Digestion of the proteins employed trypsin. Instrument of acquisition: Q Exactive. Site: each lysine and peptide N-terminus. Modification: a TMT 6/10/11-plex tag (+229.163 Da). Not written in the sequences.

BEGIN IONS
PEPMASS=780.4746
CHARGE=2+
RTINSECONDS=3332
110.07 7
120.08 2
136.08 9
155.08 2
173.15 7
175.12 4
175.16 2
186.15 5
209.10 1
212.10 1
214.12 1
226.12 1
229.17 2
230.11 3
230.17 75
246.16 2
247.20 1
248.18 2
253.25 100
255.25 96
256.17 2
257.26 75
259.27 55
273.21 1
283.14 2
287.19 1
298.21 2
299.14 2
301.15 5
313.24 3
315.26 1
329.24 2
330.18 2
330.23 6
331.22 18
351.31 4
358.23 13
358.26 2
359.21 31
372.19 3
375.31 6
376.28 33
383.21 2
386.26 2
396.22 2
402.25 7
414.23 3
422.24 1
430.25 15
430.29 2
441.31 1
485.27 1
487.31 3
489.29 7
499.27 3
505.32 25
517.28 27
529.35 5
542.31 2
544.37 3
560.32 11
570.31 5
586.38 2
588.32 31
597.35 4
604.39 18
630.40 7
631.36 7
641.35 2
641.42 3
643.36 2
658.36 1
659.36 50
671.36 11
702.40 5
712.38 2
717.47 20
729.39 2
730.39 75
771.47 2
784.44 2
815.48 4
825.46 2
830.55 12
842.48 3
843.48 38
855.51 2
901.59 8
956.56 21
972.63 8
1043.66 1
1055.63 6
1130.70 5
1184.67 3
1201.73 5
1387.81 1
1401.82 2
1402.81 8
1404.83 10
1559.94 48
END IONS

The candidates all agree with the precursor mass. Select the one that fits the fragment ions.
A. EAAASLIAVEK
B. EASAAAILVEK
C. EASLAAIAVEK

Best fit: B
Matched fragment ions of the b and y series: 12 for A, 20 for B and 12 for C.

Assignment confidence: secure
Fragment ions: 212.10 = int ASA-H2O; 214.12 = int AAA; 230.11 = int ASA; 230.17 = tag ion; 256.17 = int AAI; 298.21 = int AIL; 301.15 = int ASAA; 331.22 = a1; 358.26 = y1-H2O; 359.21 = b1; 376.28 = y1; 402.25 = a2; 430.25 = b2; 487.31 = y2-H2O; 489.29 = a3; 499.27 = b3-H2O; 505.32 = y2; 517.28 = b3; 560.32 = a4; 570.31 = b4-H2O; 586.38 = y3-H2O; 588.32 = b4; 604.39 = y3; 631.36 = a5; 641.35 = b5-H2O; 659.36 = b5; 702.40 = a6; 717.47 = y4; 730.39 = b6; 771.47 = p-H2O^2; 815.48 = a7; 825.46 = b7-H2O; 830.55 = y5; 843.48 = b7; 901.59 = y6; 956.56 = b8; 972.63 = y7; 1043.66 = y8; 1055.63 = b9; 1130.70 = y9; 1184.67 = b10; 1201.73 = y10; 1559.94 = p